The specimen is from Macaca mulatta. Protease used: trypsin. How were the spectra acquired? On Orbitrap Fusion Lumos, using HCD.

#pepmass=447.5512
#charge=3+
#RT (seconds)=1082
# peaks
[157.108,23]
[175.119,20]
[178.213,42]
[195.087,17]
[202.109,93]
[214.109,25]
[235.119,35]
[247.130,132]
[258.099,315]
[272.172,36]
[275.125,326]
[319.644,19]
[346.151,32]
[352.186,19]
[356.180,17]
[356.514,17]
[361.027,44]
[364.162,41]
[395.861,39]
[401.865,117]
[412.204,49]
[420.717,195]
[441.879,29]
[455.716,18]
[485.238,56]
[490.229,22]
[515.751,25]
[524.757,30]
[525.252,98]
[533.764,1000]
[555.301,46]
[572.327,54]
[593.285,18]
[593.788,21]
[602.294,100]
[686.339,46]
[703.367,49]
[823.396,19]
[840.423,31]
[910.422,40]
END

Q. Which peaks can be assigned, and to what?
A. [(157.108, "y1-H2O"), (175.119, "y1"), (235.119, "int. HP"), (247.130, "a2"), (272.172, "y2"), (275.125, "b2"), (319.644, "b5++"), (346.151, "int. HPE-H2O"), (352.186, "y6++"), (356.180, "y9+++"), (356.514, "y9+++ isotope"), (364.162, "int. HPE"), (401.865, "y10+++"), (412.204, "y7-NH3++"), (420.717, "y7++"), (441.879, "prec-NH3+++"), (485.238, "y8++"), (524.757, "y9-H2O++"), (525.252, "y9-NH3++"), (533.764, "y9++"), (555.301, "y5-NH3"), (572.327, "y5"), (593.285, "y10-H2O++"), (593.788, "y10-H2O++ isotope"), (602.294, "y10++"), (686.339, "y6-NH3"), (703.367, "y6"), (823.396, "y7-NH3"), (840.423, "y7")]

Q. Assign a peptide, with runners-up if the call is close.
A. HHPEHMSGRPR
Match confidence: 99%